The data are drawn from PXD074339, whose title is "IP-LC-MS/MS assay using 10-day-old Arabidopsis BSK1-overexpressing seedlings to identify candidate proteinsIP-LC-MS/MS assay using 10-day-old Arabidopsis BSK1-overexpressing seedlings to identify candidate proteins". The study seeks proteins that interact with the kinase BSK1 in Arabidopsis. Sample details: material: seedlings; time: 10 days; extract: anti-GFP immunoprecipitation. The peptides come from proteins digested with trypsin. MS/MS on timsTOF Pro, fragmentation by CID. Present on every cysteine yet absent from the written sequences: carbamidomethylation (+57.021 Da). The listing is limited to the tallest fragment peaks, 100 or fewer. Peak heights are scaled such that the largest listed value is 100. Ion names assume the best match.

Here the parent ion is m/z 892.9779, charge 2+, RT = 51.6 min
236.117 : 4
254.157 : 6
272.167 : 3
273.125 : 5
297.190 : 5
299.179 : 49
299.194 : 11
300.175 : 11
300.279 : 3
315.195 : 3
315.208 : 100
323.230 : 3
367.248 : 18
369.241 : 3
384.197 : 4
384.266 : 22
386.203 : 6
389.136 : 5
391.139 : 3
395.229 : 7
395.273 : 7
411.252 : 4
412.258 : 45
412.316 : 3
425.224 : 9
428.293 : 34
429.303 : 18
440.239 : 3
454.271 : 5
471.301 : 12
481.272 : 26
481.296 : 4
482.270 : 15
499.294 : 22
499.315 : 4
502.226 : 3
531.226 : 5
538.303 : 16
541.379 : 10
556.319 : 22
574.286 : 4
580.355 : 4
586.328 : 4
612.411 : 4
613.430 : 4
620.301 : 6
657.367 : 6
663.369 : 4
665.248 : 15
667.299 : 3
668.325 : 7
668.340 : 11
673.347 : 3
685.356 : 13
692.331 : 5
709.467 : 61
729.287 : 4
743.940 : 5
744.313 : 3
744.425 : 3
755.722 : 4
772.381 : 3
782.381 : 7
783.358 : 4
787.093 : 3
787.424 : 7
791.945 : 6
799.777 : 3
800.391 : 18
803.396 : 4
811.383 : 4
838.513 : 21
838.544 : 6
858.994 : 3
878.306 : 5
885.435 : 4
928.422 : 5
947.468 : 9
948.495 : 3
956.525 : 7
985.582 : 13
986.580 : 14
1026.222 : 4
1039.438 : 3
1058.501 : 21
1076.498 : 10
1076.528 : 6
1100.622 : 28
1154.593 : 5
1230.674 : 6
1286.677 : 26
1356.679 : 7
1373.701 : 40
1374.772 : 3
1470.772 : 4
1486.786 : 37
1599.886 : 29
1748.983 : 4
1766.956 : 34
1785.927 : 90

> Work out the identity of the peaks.
299.179 [b3], 315.208 [y3], 384.266 [a4], 389.136 [SGED internal], 395.229 [b4-NH3], 395.273 [PALI internal], 411.252 [y8-NH3^2+], 412.258 [b4], 428.293 [y4], 471.301 [a5], 481.272 [b5-H2O], 482.270 [b5-NH3], 499.294 [b5], 538.303 [b6-H2O], 541.379 [y5], 556.319 [b6], 612.411 [y6], 657.367 [a7], 668.325 [b7-NH3], 685.356 [b7], 709.467 [y7], 782.381 [b8-H2O], 783.358 [b8-NH3], 791.945 [y15-NH3^2+], 800.391 [b8], 838.513 [y8], 947.468 [b9], 985.582 [y9], 986.580 [y9 isotope], 1058.501 [b10-H2O], 1076.498 [b10], 1100.622 [y10], 1286.677 [y12], 1356.679 [y13-NH3], 1373.701 [y13], 1470.772 [b14], 1486.786 [y14], 1599.886 [y15]

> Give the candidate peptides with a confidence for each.
ANLLSGEDFEPALIPAK
Estimated confidence: firm
Other candidates: none

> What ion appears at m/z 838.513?
Assignment for m/z 838.513: y8, i.e. the last 8 residues (EPALIPAK), charge 1+.

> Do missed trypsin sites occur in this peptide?
It has none.

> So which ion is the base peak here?
At m/z 315.208 the ion is y3, which denotes the last 3 residues (PAK), charge 1+.